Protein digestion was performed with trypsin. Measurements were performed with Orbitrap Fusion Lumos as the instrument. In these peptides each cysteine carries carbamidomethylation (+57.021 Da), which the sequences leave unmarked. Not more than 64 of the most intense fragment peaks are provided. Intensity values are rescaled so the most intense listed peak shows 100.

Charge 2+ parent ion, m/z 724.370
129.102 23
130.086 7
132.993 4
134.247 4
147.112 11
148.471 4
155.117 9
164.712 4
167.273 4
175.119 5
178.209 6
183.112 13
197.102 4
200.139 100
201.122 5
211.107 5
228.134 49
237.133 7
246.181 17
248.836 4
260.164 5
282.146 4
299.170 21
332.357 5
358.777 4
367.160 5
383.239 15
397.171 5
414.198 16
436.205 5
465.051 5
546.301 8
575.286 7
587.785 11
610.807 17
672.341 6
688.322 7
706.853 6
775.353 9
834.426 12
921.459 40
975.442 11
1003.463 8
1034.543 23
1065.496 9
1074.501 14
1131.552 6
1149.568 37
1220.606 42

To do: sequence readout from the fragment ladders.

The precursor sits at m/z 724.370 with charge 2+, so the neutral mass is 1446.725 Da.

y-ion series, C-terminus onward, starting at 19.018 (water plus a proton):
y1 147.112: +128.094 = K
y2 246.181: +99.069 = V
y3 383.239: +137.058 = H
y4 546.301: +163.062 = Y
y6 834.426: +288.125 = tentatively C(+57.02) + K, order unknown
y7 921.459: +87.033 = S
y8 1034.543: +113.084 = L/I
y9 1149.568: +115.025 = D
y10 1220.606: +71.038 = A
Spacing between the final y ion and MH+: 227.13 = tentatively A + R, or L/I + N, or Q + V, order unknown

b series | from N-terminus | start H+ (1.007):
b2 228.134: +227.127 = tentatively A + R, or L/I + N, or Q + V, order unknown
b3 299.170: +71.036 = A
b4 414.198: +115.028 = D
b? 1065.496: +651.298 = an unassigned stretch
From the last b ion to the whole peptide (MH+, less water): 364.23 = an unassigned stretch

So far the sequence reads [gap 227.127]ADLS[gap 288.125]YHVK, with masses in place of the unread parts. Any L could be I.

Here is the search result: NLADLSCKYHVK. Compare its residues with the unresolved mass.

NL weighs 227.127, for the gap of 227.127.
C[+57.0215]K weighs 288.126, for the gap of 288.125.
The whole peptide comes to 1446.729 Da, against 1446.725 measured.

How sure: 99%
Ions assigned:
mz,ion
147.112,y1
246.181,y2
383.239,y3
546.301,y4
834.426,y6
921.459,y7
1034.543,y8
1149.568,y9
575.286,y9++
1220.606,y10
610.807,y10++
228.134,b2
299.170,b3
414.198,b4
1065.496,b9
129.102,y1-H2O
130.086,y1-NH3
1131.552,y9-H2O
211.107,b2-NH3
282.146,b3-NH3
397.171,b4-NH3
200.139,a2
183.112,int. LS-H2O
201.122,int. LS
237.133,int. HV